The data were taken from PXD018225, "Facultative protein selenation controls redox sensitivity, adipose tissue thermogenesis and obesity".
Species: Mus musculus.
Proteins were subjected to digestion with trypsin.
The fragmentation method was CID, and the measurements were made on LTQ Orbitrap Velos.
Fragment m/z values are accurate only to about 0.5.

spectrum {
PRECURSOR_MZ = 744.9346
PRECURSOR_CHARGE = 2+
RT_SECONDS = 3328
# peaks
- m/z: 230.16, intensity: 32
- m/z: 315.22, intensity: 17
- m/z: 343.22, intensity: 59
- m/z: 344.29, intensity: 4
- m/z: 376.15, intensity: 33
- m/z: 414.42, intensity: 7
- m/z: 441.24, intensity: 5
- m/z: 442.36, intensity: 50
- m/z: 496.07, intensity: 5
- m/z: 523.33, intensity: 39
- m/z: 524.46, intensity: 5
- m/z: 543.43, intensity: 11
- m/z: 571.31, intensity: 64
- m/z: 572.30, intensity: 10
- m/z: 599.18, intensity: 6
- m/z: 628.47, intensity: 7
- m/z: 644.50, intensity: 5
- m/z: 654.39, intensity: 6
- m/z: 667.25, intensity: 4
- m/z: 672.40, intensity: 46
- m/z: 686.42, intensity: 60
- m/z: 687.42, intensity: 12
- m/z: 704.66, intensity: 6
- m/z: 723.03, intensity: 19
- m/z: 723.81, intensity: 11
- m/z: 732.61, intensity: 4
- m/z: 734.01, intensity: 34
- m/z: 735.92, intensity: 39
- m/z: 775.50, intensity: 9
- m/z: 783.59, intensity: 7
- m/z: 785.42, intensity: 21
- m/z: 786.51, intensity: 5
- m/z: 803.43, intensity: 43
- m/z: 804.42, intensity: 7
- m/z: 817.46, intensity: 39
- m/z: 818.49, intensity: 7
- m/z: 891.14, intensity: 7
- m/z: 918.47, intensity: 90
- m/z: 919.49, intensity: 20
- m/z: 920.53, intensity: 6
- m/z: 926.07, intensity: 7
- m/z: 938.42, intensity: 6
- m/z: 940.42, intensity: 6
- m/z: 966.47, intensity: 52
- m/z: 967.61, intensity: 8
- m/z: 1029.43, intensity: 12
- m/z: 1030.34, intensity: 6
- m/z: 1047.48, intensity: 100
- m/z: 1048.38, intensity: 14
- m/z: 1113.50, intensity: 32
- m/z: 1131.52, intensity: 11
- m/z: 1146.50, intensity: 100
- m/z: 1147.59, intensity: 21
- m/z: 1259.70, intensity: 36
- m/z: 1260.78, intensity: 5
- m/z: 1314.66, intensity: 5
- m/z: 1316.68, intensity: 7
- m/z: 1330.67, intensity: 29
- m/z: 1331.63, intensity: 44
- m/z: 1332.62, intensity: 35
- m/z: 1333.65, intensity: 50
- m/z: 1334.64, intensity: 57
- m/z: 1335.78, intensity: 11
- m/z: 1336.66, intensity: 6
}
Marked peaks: 376.15 y1 +K[+229.1629]; 523.33 y2 +F; 686.42 y3 +Y; 817.46 y4 +M; 918.47 y5 +T; 1047.48 y6 +E; 1146.50 y7 +V; 343.22 b1 +[+229.1629]-L; 442.36 b2 +V; 571.31 b3 +E; 672.40 b4 +T; 803.43 b5 +M; 966.47 b6 +Y; 1113.50 b7 +F; 1029.43 y6-H2O; 654.39 b4-H2O; 785.42 b5-H2O; 315.22 a1; 414.42 a2; 543.43 a3; 775.50 a5; 938.42 a6; 735.92 parent-H2O++; 572.30 b3 iso1; 687.42 y3 iso1; 786.51 b5-H2O iso1; 804.42 b5 iso1; 818.49 y4 iso1; 919.49 y5 iso1; 967.61 b6 iso1; 1030.34 y6-H2O iso1; 1048.38 y6 iso1; 1147.59 y7 iso1
Putative peptide: [+229.1629]-LVETMYFK[+229.1629]
Match probability: 0.99
Modifications: a TMT 6/10/11-plex tag on the N-terminus and a TMT 6/10/11-plex tag on K8 | Formula: C65[13C]8H115N11[15N]2O17S | Monoisotopic mass: 1487.8464 Da | Error: +5.6 ppm | Explained intensity: 69% | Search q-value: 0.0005 | From protein: Transmembrane protein 135 (Tmem135, Q9CYV5) | Location: 357-364 | Taxon: Mus musculus | Neutral mass: 1487.855 Da